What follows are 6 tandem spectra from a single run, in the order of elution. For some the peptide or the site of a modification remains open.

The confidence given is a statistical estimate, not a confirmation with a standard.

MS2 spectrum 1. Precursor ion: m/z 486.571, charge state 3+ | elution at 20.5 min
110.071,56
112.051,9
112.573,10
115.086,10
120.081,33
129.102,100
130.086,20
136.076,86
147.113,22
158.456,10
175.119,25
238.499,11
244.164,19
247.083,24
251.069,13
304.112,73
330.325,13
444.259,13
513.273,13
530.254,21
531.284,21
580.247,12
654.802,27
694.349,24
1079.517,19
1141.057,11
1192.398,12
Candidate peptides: unidentified

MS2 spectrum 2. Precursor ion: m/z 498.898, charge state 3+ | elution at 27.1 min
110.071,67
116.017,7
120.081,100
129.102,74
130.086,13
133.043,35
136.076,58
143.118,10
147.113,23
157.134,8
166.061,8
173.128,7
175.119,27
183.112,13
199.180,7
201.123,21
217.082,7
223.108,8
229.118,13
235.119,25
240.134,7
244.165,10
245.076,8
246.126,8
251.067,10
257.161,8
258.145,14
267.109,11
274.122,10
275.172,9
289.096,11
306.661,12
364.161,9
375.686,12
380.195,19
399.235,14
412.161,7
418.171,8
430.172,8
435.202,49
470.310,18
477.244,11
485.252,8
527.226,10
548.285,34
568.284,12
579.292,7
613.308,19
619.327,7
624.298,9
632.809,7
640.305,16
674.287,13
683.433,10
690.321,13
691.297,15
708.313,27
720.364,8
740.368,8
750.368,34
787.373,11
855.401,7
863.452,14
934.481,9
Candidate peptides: {"LPHEYFC(cam)IC(cam)QK": "99%"}
Chemical formula: C67H99N17O18S2
Explained intensity: 62%
Backbone bonds with an ion: 8 of 10
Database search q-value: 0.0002
Residues the ladder does not order: P2-E4
Fragment assignments:
* 120.081 = imm(F)
* 129.102 = y_1-H2O+
* 110.071 = imm(H)
* 136.076 = imm(Y)
* 435.202 = y_3+
* 133.043 = imm(C(cam))
* 548.285 = y_4+
* 708.313 = y_5+
* 235.119 = internal PH
* 147.113 = y_1+
* 640.305 = b_5+
* 691.297 = y_10++
* 258.145 = y_2-NH3+
* 130.086 = y_1-NH3+
* 674.287 = internal PHEYF
* 787.373 = b_6+
* 267.109 = internal HE
* 477.244 = b_4+
* 289.096 = internal C(cam)Q
* 527.226 = internal PHEY
* 274.122 = internal C(cam)I
* 275.172 = y_2+
* 364.161 = internal PHE
* 246.126 = internal C(cam)I-CO
* 430.172 = internal HEY
* 418.171 = y_3-NH3+
* 257.161 = y_2-H2O+
* 412.161 = internal HEY-H2O
Likely also present: LDESNALHQFYR [z=3] - y_1+ 175.119, b_2+ 229.118, y_3+ 485.252, y_4+ 613.308, y_5+ 750.368, y_6+ 863.452, y_7+ 934.481

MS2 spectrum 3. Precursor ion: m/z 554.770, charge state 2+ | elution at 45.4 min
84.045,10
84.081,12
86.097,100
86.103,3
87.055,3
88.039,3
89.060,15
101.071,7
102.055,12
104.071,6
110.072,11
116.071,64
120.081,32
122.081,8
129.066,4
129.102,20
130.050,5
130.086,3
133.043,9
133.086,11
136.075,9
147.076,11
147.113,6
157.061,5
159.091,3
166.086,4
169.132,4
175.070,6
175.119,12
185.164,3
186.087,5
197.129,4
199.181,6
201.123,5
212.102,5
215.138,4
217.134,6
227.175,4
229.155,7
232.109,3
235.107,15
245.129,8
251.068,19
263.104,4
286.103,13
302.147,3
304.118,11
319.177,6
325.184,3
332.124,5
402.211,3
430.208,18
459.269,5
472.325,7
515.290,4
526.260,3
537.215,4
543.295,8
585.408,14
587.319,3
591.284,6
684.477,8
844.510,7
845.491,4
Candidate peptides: none found

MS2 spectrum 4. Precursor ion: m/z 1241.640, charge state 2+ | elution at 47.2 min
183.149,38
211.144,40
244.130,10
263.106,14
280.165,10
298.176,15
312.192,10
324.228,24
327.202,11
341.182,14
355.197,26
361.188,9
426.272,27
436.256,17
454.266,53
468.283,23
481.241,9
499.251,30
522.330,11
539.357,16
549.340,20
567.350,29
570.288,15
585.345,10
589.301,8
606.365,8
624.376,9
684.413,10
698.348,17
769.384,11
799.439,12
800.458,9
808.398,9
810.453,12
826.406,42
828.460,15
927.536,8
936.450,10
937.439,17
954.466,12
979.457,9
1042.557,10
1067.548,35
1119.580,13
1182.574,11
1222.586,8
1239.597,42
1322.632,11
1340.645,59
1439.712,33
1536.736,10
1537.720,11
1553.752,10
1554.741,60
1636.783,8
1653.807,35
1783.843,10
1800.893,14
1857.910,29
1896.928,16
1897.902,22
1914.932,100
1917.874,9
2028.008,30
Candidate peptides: not identified

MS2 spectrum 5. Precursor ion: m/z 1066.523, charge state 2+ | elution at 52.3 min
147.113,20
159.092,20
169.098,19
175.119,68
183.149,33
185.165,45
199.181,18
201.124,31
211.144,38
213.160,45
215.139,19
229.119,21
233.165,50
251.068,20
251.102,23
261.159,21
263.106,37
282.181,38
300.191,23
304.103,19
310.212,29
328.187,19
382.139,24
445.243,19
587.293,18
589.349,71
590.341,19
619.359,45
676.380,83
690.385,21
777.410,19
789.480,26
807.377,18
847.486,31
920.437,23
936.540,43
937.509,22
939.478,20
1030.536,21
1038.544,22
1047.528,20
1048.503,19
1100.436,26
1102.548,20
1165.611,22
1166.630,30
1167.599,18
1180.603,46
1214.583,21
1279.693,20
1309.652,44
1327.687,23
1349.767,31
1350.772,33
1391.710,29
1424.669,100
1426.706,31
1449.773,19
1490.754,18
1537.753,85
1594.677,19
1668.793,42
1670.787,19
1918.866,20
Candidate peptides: no peptide assigned

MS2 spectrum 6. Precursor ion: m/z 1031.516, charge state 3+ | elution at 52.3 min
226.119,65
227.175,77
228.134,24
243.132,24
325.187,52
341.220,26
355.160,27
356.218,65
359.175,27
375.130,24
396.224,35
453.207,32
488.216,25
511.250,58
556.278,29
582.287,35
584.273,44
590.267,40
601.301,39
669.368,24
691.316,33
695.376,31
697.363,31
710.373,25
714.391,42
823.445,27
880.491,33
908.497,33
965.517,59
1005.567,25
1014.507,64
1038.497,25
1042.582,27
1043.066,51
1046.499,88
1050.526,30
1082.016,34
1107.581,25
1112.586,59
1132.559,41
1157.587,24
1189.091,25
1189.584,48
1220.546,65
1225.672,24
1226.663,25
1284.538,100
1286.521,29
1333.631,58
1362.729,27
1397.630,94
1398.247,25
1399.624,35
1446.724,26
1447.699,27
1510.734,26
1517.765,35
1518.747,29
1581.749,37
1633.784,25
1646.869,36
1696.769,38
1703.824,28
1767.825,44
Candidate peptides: no confident match
Part of the spectrum fits: LLEMNLLTAPQVADAILGNQM(ox)FTHYDR [z=3] - b_2+ 227.175, b_3+ 356.218, y_3+ 453.207, y_4+ 590.267, b_5+ 601.301, y_5+ 691.316, y_10+ 1284.538, y_11+ 1397.630, y_13+ 1581.749, y_14+ 1696.769

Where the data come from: The sample was prepared from Pocillopora acuta. Conditions of this sample: material: whole larvae (pool of 10); time: stage 4 settler. The protease here was trypsin. The measurements used Q Exactive HF as the mass spectrometer and HCD for fragmentation.